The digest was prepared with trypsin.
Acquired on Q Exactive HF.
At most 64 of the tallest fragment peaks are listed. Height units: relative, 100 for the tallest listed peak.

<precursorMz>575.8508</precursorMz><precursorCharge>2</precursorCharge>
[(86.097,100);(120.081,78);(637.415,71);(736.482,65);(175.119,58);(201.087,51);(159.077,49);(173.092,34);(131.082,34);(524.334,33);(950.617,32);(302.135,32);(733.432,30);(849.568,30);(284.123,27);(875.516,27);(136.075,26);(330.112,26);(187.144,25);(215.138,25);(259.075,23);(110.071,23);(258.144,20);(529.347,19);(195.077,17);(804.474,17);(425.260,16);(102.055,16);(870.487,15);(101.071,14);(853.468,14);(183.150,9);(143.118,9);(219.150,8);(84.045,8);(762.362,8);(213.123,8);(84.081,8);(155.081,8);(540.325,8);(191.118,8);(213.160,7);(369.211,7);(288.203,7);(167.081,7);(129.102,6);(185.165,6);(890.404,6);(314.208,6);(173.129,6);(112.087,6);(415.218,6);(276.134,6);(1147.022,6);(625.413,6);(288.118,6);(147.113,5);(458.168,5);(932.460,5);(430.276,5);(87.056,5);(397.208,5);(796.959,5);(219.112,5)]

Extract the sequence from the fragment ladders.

Charge 2+ and m/z 575.8508 put the neutral mass of the precursor at 1149.687 Da.

Stepping through the y ions from the C-terminus, beginning from water plus a proton (19.018):
y1 175.119: +156.101 = R
y2 288.203: +113.084 = L/I
y3 425.260: +137.057 = H
y4 524.334: +99.074 = V
y5 637.415: +113.081 = L/I
y6 736.482: +99.067 = V
y7 849.568: +113.086 = L/I
y8 950.617: +101.049 = T
MH+ exceeds the last y ion by 200.08, corresponding to maybe A + E; order not shown

b series, read from the N-terminus, starting from a proton (1.007):
b2 201.087: +200.080 = maybe A + E; order not shown
b3 302.135: +101.048 = T
b4 415.218: +113.083 = L/I

Reading, N- to C-terminus: [200.080]TLVLVHLR (unresolved stretches are given as masses). L is written for L/I.

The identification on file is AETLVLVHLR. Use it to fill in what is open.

200.080 = AE (calculated 200.080)
Peptide mass: 1149.687 Da (calculated).

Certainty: 0.99
Interpreted peaks:
84.045,immonium E-H2O
86.097,immonium L/I
102.055,immonium E
110.071,immonium H
112.087,immonium R-NH3
173.092,a2
175.119,y1
185.165,int. LV-CO
187.144,int. TL-CO
201.087,b2
213.160,int. LV
215.138,int. TL
284.123,b3-H2O
288.203,y2
302.135,b3
314.208,int. TLV
397.208,b4-H2O
415.218,b4
425.260,y3
524.334,y4
540.325,y9^2
637.415,y5
736.482,y6
849.568,y7
950.617,y8